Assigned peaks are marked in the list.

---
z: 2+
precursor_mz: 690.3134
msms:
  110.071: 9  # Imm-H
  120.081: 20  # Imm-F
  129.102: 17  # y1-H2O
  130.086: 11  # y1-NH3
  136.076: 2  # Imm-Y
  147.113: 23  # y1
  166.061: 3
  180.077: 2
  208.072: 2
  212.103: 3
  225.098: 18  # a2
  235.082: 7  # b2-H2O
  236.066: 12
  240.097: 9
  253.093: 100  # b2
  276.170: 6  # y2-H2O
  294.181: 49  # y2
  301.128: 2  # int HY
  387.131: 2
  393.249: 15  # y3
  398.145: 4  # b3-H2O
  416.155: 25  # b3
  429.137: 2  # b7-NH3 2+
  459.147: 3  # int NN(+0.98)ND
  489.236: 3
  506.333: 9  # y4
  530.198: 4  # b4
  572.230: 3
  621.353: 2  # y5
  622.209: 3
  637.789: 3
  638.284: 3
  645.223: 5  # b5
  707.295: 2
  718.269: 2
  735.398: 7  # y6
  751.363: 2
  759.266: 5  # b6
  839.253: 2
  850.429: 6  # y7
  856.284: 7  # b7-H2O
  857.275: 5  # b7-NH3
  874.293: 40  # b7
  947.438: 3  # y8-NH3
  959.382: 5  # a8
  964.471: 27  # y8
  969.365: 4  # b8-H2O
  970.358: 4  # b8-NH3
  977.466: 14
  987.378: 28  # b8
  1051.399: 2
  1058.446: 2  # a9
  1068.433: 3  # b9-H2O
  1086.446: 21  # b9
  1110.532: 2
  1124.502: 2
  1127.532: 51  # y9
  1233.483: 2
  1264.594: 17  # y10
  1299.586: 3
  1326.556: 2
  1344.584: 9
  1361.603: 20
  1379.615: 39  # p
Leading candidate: DHYNN(+0.98)NDIVFK
Confidence in the match: firm, 99%
Molecular formula: C61H86N16O21
Calculated mass: 1378.6153 Da
Mass error: -2.2 ppm
Explained intensity: 84%
Cleavages seen: 10 of 10
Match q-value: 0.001
Taxon: Flavobacterium johnsoniae
Neutral mass: 1378.612 Da
Residues the ladder does not order: none

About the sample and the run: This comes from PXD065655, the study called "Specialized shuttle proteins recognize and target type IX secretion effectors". The sample was taken from Flavobacterium johnsoniae. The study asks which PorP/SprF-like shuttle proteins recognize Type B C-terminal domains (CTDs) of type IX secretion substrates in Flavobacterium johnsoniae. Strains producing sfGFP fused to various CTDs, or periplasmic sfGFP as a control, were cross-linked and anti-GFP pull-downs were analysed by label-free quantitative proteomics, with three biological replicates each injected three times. Recorded for this sample: strain: CJ1827 (streptomycin-resistant derivative of ATCC 17061); material: cell lysate; medium: Casitone Yeast Extract (CYE); extract: anti-GFP co-immunoprecipitation after DSSO cross-linking. Proteins were digested with trypsin. MS/MS acquired on Q Exactive Plus. Where isotope peaks gave a fragment's charge, it was converted to its singly charged m/z.